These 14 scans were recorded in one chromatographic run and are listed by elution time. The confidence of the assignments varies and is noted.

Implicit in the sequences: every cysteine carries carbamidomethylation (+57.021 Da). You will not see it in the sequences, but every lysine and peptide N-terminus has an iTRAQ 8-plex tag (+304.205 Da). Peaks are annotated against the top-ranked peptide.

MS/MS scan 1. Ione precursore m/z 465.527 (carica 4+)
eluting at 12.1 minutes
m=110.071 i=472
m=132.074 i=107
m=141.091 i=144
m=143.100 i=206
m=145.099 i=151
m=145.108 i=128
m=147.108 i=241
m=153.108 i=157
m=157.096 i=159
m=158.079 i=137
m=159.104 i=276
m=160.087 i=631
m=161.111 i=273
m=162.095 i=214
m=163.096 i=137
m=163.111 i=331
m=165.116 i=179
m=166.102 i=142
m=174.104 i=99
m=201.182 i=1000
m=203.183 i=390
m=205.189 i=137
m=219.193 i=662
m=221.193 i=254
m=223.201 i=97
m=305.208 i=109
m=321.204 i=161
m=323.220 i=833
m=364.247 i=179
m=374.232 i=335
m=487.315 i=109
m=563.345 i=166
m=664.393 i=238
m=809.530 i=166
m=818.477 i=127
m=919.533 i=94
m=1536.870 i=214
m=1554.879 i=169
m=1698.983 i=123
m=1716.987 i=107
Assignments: none made
Peptide: unidentified

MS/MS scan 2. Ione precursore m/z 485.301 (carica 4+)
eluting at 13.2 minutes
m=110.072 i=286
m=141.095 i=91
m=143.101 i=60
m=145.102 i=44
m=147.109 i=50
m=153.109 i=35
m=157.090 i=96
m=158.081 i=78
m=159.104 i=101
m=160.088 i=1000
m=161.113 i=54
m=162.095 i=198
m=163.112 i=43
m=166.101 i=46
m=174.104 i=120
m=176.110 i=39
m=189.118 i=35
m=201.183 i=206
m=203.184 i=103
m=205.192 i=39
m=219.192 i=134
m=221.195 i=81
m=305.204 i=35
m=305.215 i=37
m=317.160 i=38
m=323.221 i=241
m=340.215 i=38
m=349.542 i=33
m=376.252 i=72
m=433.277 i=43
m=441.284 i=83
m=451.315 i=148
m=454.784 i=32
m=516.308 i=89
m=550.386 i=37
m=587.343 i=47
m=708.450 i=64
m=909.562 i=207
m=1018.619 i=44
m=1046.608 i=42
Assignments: none made
Peptide: no peptide assigned

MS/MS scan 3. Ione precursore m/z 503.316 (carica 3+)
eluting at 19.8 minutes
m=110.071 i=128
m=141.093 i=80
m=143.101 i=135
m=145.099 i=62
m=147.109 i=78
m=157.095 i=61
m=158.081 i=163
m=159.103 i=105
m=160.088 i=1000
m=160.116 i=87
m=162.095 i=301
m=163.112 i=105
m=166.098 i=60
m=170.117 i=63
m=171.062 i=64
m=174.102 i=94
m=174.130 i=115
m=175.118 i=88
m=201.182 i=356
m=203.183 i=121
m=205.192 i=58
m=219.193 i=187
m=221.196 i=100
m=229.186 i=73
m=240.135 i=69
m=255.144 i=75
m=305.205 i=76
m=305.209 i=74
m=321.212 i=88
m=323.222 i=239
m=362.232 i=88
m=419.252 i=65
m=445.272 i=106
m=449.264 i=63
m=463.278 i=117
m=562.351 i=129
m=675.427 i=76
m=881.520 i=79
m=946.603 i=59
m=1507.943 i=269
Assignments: none made
Peptide: unknown

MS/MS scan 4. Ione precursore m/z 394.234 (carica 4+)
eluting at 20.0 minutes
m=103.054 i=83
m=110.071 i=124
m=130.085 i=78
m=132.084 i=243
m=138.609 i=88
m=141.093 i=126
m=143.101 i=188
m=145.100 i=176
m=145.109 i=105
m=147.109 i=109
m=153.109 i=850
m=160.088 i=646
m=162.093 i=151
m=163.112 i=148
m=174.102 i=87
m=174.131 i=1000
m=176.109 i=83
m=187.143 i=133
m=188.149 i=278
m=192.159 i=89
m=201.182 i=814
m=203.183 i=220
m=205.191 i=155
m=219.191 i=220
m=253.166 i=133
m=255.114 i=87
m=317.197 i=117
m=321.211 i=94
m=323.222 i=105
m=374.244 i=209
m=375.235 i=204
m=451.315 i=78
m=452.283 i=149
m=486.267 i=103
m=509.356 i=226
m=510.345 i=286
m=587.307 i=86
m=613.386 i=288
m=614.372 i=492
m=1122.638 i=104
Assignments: 451.315 [y1]; 1122.638 [y7]; 452.283 [b1]
Peptide: FTLRDEGK
Posterior probability: 90%
Chemical formula: C56[13C]14H116N18[15N]2O20
Order taken from the database: T2-G7

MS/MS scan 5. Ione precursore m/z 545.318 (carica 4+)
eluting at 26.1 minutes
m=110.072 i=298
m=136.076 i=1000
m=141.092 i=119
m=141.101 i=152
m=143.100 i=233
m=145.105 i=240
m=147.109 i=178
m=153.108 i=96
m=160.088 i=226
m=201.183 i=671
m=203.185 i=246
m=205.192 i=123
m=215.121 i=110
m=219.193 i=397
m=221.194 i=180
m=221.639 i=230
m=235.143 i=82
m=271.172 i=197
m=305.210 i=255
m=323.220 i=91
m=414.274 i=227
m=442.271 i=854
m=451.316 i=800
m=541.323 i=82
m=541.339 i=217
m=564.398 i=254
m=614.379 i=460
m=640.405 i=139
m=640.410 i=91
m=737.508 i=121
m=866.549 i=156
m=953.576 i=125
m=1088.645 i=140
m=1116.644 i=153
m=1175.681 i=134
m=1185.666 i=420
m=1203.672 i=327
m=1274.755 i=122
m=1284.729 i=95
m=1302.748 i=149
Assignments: 451.316 [y1]; 614.379 [y2]; 737.508 [b1]; 866.549 [b2]; 953.576 [b3]; 1116.644 [b4]; 1203.672 [b5]; 1302.748 [b6]; 1185.666 [b5-H2O]; 1284.729 [b6-H2O]; 1088.645 [a4]; 1175.681 [a5]; 1274.755 [a6]; 136.076 [Y immonium]; 305.210 [intact tag]
Peptide: KESYSVYVYK
Posterior probability: 99%
Chemical formula: C81[13C]21H160N21[15N]3O27
Order taken from the database: Y7-V8

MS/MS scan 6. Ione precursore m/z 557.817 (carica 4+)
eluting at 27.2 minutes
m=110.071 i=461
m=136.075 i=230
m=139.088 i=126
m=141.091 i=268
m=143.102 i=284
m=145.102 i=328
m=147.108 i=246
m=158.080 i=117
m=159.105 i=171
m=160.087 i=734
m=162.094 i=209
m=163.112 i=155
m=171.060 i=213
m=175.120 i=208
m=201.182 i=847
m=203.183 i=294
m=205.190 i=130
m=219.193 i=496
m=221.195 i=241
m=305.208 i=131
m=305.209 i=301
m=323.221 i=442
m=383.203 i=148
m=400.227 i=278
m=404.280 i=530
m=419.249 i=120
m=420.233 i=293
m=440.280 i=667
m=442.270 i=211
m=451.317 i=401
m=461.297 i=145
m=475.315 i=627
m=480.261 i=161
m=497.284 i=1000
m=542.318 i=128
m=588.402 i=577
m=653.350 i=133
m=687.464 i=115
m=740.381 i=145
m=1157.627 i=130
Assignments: none made
Peptide: unidentified

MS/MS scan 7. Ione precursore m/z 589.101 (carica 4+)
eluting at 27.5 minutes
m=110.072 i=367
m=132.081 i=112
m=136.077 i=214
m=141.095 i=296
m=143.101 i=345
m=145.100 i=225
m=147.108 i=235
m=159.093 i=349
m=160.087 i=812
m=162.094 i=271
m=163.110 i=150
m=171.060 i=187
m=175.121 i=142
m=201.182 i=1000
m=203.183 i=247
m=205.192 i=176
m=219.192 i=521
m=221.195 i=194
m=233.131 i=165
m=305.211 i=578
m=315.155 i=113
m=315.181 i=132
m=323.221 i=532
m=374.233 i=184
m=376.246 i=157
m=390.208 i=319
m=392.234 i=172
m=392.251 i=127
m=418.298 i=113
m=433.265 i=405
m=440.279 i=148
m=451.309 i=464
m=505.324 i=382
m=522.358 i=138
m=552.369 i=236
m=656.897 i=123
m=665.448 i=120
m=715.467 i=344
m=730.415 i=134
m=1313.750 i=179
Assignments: none made
Peptide: unknown

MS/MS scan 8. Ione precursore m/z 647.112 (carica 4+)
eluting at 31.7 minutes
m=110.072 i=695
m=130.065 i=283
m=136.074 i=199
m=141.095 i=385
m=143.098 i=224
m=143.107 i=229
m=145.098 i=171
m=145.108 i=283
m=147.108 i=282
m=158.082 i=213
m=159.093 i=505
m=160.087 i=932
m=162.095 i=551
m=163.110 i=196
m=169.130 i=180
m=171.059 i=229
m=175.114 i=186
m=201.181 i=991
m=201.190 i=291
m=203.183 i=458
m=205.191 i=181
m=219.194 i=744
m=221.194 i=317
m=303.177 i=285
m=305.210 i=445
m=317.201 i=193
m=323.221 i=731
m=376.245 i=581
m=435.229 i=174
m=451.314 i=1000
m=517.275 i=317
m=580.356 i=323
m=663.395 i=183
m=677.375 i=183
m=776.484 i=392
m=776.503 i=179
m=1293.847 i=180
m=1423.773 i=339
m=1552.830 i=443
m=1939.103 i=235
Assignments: 451.314 [y1]; 580.356 [y2]; 776.484 [y4]; 1423.773 [b7]; 1552.830 [b8]; 776.503 [b2-H2O]; 159.093 [W immonium]; 305.210 [intact tag]
Peptide: KGEELEEEWAPVEK
Posterior probability: 70%

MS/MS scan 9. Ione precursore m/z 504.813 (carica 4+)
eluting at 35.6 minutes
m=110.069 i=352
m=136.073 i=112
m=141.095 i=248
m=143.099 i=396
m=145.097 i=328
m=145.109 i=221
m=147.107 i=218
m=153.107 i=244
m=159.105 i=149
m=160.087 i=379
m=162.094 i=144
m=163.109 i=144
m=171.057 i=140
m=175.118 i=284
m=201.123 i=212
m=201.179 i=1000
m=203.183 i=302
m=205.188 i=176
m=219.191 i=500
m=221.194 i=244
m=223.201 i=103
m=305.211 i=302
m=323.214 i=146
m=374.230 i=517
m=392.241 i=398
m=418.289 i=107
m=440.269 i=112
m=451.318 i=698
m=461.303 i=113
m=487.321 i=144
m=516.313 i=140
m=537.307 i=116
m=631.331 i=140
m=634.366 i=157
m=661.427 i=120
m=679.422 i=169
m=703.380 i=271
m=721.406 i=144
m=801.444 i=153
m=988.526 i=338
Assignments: 451.318 [y1]; 679.422 [y3]; 392.241 [b1]; 634.366 [b3]; 721.406 [b4]; 661.427 [y3-H2O]; 487.321 [b2-H2O]; 703.380 [b4-H2O]; 305.211 [intact tag]
Peptide: SLESALKDLK
Posterior probability: 65%

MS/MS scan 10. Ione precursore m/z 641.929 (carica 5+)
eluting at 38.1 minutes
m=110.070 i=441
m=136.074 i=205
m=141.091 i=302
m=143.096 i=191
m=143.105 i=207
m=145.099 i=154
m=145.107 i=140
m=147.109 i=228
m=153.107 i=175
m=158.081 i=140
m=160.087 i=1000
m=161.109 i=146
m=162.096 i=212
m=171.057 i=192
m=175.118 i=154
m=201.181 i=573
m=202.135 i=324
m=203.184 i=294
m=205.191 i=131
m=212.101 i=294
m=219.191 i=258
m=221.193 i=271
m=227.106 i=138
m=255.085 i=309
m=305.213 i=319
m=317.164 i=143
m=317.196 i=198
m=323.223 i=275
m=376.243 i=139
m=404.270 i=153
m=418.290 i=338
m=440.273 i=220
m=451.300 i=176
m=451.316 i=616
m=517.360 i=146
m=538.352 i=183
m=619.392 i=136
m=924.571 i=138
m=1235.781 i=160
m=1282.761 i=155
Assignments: none made
Peptide: unassigned

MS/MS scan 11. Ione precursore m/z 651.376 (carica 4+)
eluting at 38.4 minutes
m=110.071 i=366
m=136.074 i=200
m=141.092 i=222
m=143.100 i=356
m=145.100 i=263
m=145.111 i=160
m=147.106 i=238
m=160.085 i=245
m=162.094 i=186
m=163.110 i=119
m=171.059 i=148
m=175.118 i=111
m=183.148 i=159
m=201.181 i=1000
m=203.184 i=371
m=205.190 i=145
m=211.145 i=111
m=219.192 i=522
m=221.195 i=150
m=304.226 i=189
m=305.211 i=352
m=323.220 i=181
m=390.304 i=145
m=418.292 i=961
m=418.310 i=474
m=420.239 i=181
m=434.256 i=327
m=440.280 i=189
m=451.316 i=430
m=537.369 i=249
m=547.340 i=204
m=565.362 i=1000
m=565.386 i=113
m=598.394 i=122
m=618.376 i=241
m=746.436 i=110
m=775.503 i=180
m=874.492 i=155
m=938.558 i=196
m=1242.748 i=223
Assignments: 451.316 [y1]; 598.394 [y2]; 1242.748 [y5]; 418.292 [b1]; 565.362 [b2]; 775.503 [b4]; 390.304 [a1]; 537.369 [a2]; 305.211 [intact tag]
Peptide: LFPLNQEDVPDKFK
Posterior probability: 80%

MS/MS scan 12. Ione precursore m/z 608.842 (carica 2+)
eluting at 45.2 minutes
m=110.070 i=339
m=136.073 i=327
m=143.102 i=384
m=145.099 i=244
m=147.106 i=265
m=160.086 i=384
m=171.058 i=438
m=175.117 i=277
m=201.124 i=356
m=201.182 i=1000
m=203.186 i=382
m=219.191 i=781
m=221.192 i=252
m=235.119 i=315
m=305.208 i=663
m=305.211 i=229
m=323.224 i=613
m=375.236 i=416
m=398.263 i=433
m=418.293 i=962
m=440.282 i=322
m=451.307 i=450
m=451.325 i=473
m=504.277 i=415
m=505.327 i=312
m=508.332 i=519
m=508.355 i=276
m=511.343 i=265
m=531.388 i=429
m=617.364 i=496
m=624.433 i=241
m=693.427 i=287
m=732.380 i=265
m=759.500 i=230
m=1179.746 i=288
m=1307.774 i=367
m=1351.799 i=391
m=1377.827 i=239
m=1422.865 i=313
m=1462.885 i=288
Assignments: none made
Peptide: not identified

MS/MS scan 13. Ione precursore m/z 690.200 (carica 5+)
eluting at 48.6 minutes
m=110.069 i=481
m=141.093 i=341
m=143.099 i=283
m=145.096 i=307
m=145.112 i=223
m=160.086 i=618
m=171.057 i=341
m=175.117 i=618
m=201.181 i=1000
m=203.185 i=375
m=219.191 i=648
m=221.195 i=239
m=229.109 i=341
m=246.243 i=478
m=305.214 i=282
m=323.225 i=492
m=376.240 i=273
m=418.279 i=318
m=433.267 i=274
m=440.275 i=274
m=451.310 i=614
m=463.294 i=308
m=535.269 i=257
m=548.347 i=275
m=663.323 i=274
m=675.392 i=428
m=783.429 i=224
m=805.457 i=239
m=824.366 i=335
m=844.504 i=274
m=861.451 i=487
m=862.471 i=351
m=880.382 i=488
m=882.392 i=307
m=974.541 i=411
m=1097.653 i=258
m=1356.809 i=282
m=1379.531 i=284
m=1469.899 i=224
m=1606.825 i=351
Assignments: none made
Peptide: unassigned

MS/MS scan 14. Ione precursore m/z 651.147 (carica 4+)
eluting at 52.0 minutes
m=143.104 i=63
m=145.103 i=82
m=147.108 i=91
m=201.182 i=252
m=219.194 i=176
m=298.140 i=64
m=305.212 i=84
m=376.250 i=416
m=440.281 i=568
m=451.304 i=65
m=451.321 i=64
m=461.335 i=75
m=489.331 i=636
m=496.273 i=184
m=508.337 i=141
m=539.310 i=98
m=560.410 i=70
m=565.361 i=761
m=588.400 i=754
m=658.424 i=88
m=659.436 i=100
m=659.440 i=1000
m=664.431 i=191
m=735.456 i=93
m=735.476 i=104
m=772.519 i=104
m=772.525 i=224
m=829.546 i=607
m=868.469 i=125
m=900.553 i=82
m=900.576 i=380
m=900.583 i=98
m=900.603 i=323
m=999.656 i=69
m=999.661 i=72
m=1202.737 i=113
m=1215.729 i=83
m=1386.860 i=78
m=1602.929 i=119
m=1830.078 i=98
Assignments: none made
Peptide: no reliable match

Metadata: The sample analysed here came from Mus musculus. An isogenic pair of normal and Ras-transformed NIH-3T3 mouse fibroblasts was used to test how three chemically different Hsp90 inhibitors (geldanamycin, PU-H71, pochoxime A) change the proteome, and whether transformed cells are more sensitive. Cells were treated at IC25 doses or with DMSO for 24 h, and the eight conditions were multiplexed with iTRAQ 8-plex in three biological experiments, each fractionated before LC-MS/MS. Sample conditions: material: cultured fibroblast cells; time: 24 h treatment; medium: DMEM with 10% fetal bovine serum; mixed in run: normal NIH-3T3 and Ras-transformed NIH-3T3 cells treated with vehicle (DMSO), geldanamycin, PU-H71 or pochoxime A. Digested with trypsin. Note that the instrument was TripleTOF 5600.